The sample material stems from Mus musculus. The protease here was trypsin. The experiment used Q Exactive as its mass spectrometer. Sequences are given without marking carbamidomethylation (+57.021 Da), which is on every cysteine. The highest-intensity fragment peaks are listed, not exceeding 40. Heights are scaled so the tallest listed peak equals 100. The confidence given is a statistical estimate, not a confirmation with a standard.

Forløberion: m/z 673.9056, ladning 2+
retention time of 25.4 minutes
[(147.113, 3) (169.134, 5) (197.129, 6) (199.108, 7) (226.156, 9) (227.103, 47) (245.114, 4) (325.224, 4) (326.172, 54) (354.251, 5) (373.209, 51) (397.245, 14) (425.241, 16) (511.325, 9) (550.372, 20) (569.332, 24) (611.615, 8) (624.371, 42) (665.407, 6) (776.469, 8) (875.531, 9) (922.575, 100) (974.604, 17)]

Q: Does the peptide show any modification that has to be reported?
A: No, there is none to report.

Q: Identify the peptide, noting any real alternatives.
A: VPEVPKKPVPEK (secure)

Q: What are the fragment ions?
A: {"y1": 147.113, "a2": 169.134, "b2": 197.129, "PE-CO internal": 199.108, "PK internal": 226.156, "PE internal": 227.103, "VPK internal": 325.224, "b3": 326.172, "PKK internal": 354.251, "y3": 373.209, "a4": 397.245, "b4": 425.241, "y9 2+": 511.325, "PKKPV internal": 550.372, "y5": 569.332, "y11 2+": 624.371, "b8": 875.531, "y8": 922.575, "b9": 974.604}

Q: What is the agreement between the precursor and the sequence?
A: The error is -0.2 ppm relative to the theoretical m/z of 673.9057.